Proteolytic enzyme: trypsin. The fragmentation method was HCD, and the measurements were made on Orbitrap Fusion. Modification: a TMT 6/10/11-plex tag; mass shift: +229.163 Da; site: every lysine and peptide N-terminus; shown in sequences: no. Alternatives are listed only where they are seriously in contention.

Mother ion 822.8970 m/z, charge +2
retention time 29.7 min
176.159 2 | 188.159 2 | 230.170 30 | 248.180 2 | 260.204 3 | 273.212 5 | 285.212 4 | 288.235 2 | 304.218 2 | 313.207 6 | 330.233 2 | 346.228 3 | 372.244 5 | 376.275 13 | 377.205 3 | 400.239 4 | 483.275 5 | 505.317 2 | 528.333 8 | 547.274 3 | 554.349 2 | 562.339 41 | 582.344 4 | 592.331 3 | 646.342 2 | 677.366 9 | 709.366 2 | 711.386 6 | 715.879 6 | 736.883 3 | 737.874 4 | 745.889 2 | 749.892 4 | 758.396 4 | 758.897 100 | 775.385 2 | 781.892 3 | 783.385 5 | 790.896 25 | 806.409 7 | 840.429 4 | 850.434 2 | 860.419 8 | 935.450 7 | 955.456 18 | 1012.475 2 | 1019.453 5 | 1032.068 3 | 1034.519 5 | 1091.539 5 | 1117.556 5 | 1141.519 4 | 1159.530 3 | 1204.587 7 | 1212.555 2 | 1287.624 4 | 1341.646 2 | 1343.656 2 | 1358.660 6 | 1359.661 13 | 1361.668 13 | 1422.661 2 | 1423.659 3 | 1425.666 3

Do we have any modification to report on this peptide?
Yes. Modification entry: oxidation on M1 and oxidation on M3.

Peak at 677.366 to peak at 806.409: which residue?
The separation is 129.043, consistent with glutamate (E) at residue mass 129.043.

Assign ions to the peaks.
- 376.28: y1 +K
- 505.32: y2 +E
- 562.34: y3 +G
- 677.37: y4 +D
- 806.41: y5 +E
- 935.45: y6 +E
- 1034.52: y7 +V
- 377.21: b1 +M[+15.9949]
- 1117.56: y8-CH4SO
- 1204.59: y9-CH4SO
- 400.24: b2-CH4SO
- 547.27: b3-CH4SO
- 646.34: b4-CH4SO
- 775.39: b5-CH4SO
- 1019.45: b7-CH4SO
- 790.90: precursor-CH4SO++
- 230.17: tag ion

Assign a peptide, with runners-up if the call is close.
M[+15.9949]SM[+15.9949]VEEDGEK (secure, 99%)

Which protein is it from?
Glycogen phosphorylase (Glyp, Q9XTL9), residues 429 to 438.

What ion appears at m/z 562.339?
The identity of the m/z 562.339 peak is y3: the last 3 residues (GEK), charge 1+.

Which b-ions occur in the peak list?
b1.

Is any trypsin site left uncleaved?
Count: 0.